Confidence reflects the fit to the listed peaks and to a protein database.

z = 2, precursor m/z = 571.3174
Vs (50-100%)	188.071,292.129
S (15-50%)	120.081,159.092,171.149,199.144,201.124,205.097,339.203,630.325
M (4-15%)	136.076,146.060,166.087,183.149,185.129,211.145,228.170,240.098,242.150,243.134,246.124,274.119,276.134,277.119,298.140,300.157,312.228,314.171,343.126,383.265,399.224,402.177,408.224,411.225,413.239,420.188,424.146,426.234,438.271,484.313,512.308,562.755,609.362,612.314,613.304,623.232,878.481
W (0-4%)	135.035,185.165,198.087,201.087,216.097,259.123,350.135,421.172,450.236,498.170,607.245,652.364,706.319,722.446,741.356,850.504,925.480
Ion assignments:
  205.097 y1+
  292.129 y2+
  420.188 y3+
  630.325 y5+
  199.144 b2+
  312.228 b3+
  383.265 b4+
  512.308 b5+
  609.362 b6+
  722.446 b7+
  850.504 b8+
  274.119 y2-H2O+
  402.177 y3-H2O+
  612.314 y5-H2O+
  613.304 y5-NH3+
  741.356 y6-H2O+
  925.480 y8-H2O+
  171.149 a2+
  484.313 a5+
  183.149 int. PL-CO
  185.129 int. IA
  198.087 int. QS-H2O
  201.087 int. AE
  211.145 int. PL
  216.097 int. QS
  242.150 int. LQ
  298.140 int. AEP
  314.171 int. IAE
  339.203 int. PLQ
  411.225 int. IAEP
  413.239 int. VIAE
  426.234 int. PLQS
  159.092 imm. W
Peptide call: VVIAEPLQSW (prob. 99%)
Modified residues: none
Formula: C54H84N12O15
Monoisotopic mass: 1140.6179 Da
Precursor mass error: +2.0 ppm
Intensity explained: 58%
Bond coverage: 8 of 9
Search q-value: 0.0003
Species: Homo sapiens
Residues the ladder does not order: none

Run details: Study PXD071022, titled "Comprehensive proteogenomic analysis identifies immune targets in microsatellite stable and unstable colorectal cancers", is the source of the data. The sample originates from Homo sapiens. Prep note: protease digestion skipped. MS instrument: Orbitrap Ascend.